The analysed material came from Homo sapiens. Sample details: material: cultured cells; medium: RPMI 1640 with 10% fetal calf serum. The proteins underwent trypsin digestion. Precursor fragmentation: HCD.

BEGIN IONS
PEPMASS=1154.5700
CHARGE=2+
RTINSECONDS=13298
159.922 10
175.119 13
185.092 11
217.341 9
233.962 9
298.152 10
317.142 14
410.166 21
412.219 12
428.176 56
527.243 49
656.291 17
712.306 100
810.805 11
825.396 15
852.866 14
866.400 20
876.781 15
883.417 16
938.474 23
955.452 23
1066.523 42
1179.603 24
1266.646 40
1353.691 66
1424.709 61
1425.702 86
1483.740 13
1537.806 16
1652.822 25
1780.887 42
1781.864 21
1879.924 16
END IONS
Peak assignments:
175.119: y1 +R
712.306: y5
825.396: y6 +I
938.474: y7 +L
1066.523: y8 +Q
1179.603: y9 +L
1266.646: y10 +S
1353.691: y11 +S
1424.709: y12 +A
1537.806: y13 +L
1780.887: y15 +EN
1879.924: y16 +V
428.176: b4
527.243: b5 +V
656.291: b6 +E
883.417: b8 +NL
410.166: b4-18
866.400: b8-17
185.092: a2
412.219: internal PSQV
1425.702: y12+i
Match: DPSQVENLASSLQLITEC(+57.02)FR as its M+1 isotope
Probability: 90%
Could also be: -
Modified residues: carbamidomethylation on C18
Formula: C98H159N27O35S
Backbone bonds with an ion: 13 of 19
From protein: Ataxin-10 (ATXN10, Q9UBB4)
Location: 67-86